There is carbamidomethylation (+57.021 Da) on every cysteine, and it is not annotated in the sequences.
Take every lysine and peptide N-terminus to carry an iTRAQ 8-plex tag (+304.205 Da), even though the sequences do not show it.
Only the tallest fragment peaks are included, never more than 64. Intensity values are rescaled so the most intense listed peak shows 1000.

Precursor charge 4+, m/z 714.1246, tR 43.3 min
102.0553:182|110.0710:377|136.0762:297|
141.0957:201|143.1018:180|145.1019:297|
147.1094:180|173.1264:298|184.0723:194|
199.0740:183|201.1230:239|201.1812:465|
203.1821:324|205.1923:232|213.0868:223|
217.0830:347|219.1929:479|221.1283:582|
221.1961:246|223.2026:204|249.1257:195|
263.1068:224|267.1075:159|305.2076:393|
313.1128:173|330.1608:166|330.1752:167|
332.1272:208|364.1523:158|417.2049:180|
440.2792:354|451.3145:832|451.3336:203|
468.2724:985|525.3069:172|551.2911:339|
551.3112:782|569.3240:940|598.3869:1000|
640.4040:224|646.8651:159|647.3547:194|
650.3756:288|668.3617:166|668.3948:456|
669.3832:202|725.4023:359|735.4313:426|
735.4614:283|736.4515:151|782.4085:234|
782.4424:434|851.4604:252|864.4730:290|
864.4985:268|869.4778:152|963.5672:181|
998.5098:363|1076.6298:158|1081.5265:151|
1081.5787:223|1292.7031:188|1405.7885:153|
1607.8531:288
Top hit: YTVGGSETFDSLTDLVEHFK
Conf.: 0.99
Molecular formula: C115[13C]14H197N29[15N]2O41 | Calculated monoisotopic mass: 2852.4694 Da | From protein: Tyrosine-protein phosphatase non-receptor type (PTPN6, A0ABI7YN24) | Protein's organism: Felis catus | Precursor neutral mass: 2852.469 Da
Labelled peaks: 102.0553 immonium E, 110.0710 immonium H, 136.0762 immonium Y, 201.1230 internal-TV, 217.0830 internal-SE, 221.1283 internal-TF-CO, 249.1257 internal-TF, 267.1075 internal-EH, 364.1523 internal-TFD, 440.2792 a1, 451.3145 y1, 468.2724 b1, 551.3112 b2-H2O, 569.3240 b2, 598.3869 y2, 640.4040 a3, 646.8651 y8²⁺, 650.3756 b3-H2O, 668.3948 b3, 725.4023 b4, 735.4313 y3, 782.4424 b5, 851.4604 b6-H2O, 864.4985 y4, 869.4778 b6, 963.5672 y5, 998.5098 b7, 1076.6298 y6, 1081.5265 b8-H2O, 1292.7031 y8, 1405.7885 y9, 1607.8531 y11

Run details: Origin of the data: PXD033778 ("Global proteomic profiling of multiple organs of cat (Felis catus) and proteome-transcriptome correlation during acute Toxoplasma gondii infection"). The origin of the sample is Felis catus. Sample details: time: 7 days post-infection. Digestion of the proteins employed trypsin. Spectra were acquired on TripleTOF 5600.